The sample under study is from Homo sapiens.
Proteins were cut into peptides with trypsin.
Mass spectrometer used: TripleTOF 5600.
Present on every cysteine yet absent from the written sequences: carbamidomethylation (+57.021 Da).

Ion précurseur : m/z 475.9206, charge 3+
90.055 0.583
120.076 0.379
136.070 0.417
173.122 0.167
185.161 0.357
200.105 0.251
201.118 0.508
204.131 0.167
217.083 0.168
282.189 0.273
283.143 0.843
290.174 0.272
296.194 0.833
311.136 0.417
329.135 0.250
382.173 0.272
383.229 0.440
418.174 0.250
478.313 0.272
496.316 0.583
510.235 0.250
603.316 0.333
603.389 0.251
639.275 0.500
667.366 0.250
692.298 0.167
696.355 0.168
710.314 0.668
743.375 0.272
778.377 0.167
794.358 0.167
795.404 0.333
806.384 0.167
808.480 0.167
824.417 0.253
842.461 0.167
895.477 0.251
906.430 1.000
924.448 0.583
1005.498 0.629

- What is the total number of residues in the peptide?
  Its length is 13 residues.

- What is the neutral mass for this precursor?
  1424.740 Da, where the mass equals 3 times (m/z − 1.00728).

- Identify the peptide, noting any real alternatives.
  #1 YFAQEALTVLSLA	very strong

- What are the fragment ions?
  y1 at 90.055, a2 at 283.143, y3 at 290.174, b2 at 311.136, b3 at 382.173, b4 at 510.235, b5 at 639.275, b6-H2O at 692.298, b6 at 710.314, b7-NH3 at 806.384, b8-H2O at 906.430, b8 at 924.448, b9-H2O at 1005.498

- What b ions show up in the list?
  b2, b3, b4, b5, b6 and b8.

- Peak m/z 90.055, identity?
  At m/z 90.055 the ion is y1, which denotes the last residue (A), charge 1+.

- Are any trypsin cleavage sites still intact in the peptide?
  None.